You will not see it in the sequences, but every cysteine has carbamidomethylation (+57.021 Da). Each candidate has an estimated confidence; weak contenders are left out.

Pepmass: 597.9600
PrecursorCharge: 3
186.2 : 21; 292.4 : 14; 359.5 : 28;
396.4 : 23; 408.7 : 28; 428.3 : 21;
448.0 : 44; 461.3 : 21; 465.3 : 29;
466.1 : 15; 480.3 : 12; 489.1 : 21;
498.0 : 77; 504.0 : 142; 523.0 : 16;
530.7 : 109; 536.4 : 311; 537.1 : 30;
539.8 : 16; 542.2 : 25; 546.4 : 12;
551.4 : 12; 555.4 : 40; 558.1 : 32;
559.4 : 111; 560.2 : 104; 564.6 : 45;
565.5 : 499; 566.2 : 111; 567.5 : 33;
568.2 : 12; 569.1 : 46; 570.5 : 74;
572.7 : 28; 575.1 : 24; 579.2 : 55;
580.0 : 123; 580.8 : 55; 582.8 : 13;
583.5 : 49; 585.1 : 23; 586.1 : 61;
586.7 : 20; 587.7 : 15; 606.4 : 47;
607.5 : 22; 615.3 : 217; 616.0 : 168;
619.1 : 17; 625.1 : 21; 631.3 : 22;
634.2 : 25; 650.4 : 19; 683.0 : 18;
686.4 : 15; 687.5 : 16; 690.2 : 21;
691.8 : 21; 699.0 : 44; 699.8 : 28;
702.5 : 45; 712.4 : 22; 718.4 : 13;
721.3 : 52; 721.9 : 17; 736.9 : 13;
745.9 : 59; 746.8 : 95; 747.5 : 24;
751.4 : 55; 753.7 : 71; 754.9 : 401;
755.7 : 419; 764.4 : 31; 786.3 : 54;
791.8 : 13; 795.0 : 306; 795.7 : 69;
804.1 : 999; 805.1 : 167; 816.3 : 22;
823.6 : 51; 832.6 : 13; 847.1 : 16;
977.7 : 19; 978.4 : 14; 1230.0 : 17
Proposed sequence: GKPLS(ph)PRPQGHEHSGK
Confidence: confident
Error: +0.2 ppm
Matched intensity: 51%
Cleavages seen: 7 of 15
Order not shown by the fragments: G1-K2, P6-R7, P8-E12, H13-S14, G15-K16
Peak labels:
m/z 396.4: b4
m/z 428.3: y4
m/z 465.3: b5-H3PO4
m/z 504.0: y13+++ or y14-H3PO4+++
m/z 536.4: y14+++
m/z 565.5: parent-H3PO4+++
m/z 615.3: y11++
m/z 699.0: y12++
m/z 702.5: b13-H3PO4++
m/z 745.9: b14-H3PO4++
m/z 746.8: y13-H2O++ or y13-NH3++
m/z 755.7: y13++
m/z 795.0: b14++
m/z 804.1: y14++
m/z 816.3: b7

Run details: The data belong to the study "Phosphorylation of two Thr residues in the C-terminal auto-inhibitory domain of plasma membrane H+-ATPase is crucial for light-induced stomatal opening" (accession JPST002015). The sample was taken from Arabidopsis thaliana. Experimental condition: material: guard cell protoplasts; extract: phosphopeptides (HAMMOC enrichment). Proteins were digested with trypsin. The instrument was LTQ Orbitrap. Fragment m/z values are accurate only to about 0.5.